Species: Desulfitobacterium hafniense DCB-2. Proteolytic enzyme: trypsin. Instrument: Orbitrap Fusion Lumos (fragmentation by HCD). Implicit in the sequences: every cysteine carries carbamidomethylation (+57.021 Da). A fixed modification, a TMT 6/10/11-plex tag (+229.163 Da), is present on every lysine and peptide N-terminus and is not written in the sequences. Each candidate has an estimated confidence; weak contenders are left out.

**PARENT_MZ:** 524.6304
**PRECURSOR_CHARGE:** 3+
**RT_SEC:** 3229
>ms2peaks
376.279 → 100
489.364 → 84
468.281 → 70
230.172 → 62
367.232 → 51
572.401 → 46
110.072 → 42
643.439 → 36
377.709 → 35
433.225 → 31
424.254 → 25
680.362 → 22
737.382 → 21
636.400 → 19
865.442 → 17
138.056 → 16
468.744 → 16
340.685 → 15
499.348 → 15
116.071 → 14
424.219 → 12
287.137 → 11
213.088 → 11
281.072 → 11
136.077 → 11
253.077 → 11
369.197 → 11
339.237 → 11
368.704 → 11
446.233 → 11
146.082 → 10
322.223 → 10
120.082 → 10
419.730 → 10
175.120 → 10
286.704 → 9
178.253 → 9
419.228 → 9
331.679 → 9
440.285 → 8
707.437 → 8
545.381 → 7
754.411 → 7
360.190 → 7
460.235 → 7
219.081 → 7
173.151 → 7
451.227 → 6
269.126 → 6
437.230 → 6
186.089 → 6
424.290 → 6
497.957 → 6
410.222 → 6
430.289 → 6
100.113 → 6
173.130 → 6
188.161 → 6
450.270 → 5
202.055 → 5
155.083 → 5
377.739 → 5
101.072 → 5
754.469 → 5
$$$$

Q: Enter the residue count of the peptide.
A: Length: 10 residues.

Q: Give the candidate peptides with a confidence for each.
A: HTPDGQAM[+15.9949]LK
Reliability: confident

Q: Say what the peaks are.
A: 376.279 y1 | 489.364 y2 | 468.281 b2 | 230.172 cleaved tag | 367.232 b1 | 572.401 y3-CH4SO | 110.072 H immonium | 643.439 y4-CH4SO | 433.225 b6^2 | 680.362 b4 | 737.382 b5 | 636.400 y3 | 865.442 b6 | 468.744 b7^2 | 340.685 b4^2 | 424.219 b6-H2O^2 | 213.088 internal-PD | 369.197 b5^2 | 339.237 a1 | 331.679 b4-H2O^2 | 440.285 a2 | 707.437 y4 | 360.190 b5-H2O^2 | 460.235 b7-NH3^2 | 219.081 internal-AM[+15.9949] | 186.089 internal-GQ | 450.270 b2-H2O | 101.072 Q immonium